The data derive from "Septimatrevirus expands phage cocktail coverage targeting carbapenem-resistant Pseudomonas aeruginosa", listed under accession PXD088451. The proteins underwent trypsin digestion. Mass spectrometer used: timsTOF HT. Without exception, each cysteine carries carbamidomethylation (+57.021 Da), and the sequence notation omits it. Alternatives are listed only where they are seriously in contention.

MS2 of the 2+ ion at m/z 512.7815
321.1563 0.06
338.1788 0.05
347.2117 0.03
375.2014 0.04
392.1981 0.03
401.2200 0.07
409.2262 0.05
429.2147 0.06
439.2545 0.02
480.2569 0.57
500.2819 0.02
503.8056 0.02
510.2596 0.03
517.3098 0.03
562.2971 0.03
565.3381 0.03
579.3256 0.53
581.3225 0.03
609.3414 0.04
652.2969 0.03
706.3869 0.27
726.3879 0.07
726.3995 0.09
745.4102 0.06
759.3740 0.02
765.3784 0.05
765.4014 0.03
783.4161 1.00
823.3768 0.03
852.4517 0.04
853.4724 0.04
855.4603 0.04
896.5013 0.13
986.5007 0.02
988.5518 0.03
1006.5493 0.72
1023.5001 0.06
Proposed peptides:
1) QLGFVAAYR [99%]
Mods: none
Formula: C48H73N13O12
Calculated mass: 1023.5502 Da
Precursor error: -1.7 ppm
Backbone bonds with an ion: 6 of 8
Precursor neutral mass: 1023.548 Da
Assignments:
  321.16 y2-NH3
  338.18 y2
  375.20 internal GFVA
  392.20 y3-NH3
  429.21 b4-NH3
  480.26 y4
  562.30 y5-NH3
  579.33 y5
  726.39 y6
  783.42 y7
  896.50 y8